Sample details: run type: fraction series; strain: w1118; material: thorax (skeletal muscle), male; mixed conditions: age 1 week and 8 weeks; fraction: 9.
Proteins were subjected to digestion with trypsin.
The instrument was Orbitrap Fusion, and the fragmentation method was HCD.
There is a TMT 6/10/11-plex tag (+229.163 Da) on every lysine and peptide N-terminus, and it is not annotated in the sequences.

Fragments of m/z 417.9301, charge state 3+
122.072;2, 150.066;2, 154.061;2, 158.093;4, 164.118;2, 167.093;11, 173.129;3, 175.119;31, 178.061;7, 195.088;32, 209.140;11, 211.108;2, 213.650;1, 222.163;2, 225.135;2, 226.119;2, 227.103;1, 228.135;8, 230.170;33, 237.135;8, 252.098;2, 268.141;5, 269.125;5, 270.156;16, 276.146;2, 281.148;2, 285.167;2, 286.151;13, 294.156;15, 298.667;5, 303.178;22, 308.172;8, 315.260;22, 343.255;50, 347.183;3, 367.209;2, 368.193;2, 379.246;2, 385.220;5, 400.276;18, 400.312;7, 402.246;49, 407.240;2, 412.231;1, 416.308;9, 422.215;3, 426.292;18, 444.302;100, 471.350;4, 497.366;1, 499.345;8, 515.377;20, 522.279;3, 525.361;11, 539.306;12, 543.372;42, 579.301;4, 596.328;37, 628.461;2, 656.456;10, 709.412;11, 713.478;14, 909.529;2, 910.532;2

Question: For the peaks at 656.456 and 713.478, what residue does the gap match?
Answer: The interval measures 57.022 and matches glycine (G), residue mass 57.021.

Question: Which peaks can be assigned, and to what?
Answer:
m/z 444.302: b2
m/z 343.255: b1
m/z 402.246: y3
m/z 543.372: b3
m/z 596.328: y5
m/z 230.170: tag ion
m/z 195.088: int. GH
m/z 175.119: y1
m/z 315.260: a1
m/z 303.178: y2
m/z 515.377: a3
m/z 426.292: b2-H2O
m/z 270.156: y4^2
m/z 294.156: int. GHV
m/z 713.478: b5
m/z 286.151: y2-NH3
m/z 539.306: y4
m/z 525.361: b3-H2O
m/z 209.140: int. HV-CO
m/z 709.412: y6
m/z 167.093: int. GH-CO
m/z 656.456: b4
m/z 416.308: a2
m/z 308.172: int. LGH
m/z 237.135: int. HV
m/z 228.135: int. VQ
m/z 385.220: y3-NH3
m/z 298.667: y5^2
m/z 158.093: y1-NH3
m/z 579.301: y5-NH3
m/z 522.279: y4-NH3
m/z 422.215: int. GHVQ
m/z 407.240: int. VLGH
m/z 285.167: y2-H2O
m/z 628.461: a4
m/z 909.529: y8

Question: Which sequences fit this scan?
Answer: ITVLGHVQR [0.99]